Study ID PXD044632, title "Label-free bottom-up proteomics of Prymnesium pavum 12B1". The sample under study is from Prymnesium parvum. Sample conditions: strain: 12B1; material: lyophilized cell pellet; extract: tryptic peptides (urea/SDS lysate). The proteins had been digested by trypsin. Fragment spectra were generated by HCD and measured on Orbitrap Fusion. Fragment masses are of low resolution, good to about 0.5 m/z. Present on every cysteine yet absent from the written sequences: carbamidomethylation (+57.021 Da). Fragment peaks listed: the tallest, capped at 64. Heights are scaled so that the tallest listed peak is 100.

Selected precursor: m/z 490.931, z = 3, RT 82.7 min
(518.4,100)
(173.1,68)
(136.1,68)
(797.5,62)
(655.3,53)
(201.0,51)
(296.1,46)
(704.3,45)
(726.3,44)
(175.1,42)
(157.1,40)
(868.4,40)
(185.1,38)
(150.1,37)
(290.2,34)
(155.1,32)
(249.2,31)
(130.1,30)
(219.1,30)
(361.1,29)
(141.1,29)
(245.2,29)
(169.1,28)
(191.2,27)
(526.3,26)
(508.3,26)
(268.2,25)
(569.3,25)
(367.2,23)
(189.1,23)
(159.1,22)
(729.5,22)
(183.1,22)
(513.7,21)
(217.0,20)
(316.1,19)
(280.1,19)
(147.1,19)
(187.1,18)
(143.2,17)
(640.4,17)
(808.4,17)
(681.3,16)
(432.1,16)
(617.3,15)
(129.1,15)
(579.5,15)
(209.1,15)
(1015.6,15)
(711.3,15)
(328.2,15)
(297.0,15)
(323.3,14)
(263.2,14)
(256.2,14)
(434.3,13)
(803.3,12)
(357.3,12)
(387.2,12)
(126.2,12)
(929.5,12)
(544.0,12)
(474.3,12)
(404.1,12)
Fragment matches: y1-H2O (157.1), a2 (173.1), y1 (175.1), b2 (201.0), y8 3+ (290.2), b3-H2O (296.1), y5 2+ (328.2), b4-H2O (367.2), y9 2+ (508.3), y4 (518.4), y10 2+ (544.0), y11 2+ (579.5), y5 (655.3), y6 (726.3), y7 (797.5), y8 (868.4), y9 (1015.6)
Interpretation: EAIAAFAAAHPVFR
Assignment confidence: secure
Competing matches: none found
Chemical formula: C69H103N19O17
Monoisotopic mass: 1469.7779 Da
Matched intensity: 40%
Bond coverage: 10 of 13
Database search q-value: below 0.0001
From protein: Diacylglycerol kinase (AB1Y20_015577, A0AB34K1C5)
Residues: 252-265
Order not shown by the fragments: E1-A2, P11-F13